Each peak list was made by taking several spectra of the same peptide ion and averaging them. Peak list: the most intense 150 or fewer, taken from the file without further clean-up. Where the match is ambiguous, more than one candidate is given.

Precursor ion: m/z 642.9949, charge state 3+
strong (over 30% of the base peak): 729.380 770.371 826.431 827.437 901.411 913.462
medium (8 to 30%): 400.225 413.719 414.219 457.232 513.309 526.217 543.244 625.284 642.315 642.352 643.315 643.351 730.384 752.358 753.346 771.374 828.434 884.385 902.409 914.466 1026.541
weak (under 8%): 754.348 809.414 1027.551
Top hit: VGSQNGVQMLSPSEIPQR
Confidence: probable
Intensity explained: 90%
Bond coverage: 8 of 17
Source protein: 4-hydroxy-7-methoxy-3-oxo-3,4-dihydro-2H-1,4-benzoxazin-2-yl glucoside beta-D-glucosidase 1, chloroplastic (GLU1, P49235)
Annotated peaks:
y3 +PQR 400.225
y4 +I 513.309
y6 +SE 729.380
y7 +P 826.431
y7^2+ 413.719
y8 +S 913.462
y8^2+ 457.232
y9 +L 1026.541
b6 543.244
b8 +VQ 770.371
b9 +M 901.411
y7-NH3 809.414
b6-NH3 526.217
b7-NH3 625.284
b8-H2O 752.358
b8-NH3 753.346
b9-NH3 884.385
y7^2+ iso1 414.219
y6 iso1 730.384
b8-NH3 iso1 754.348
b8 iso1 771.374
y7 iso1 827.437
y7 iso2 828.434
b9 iso1 902.409
y8 iso1 914.466
y9 iso1 1027.551

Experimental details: Species: Zea mays. The method of fragmentation was CID.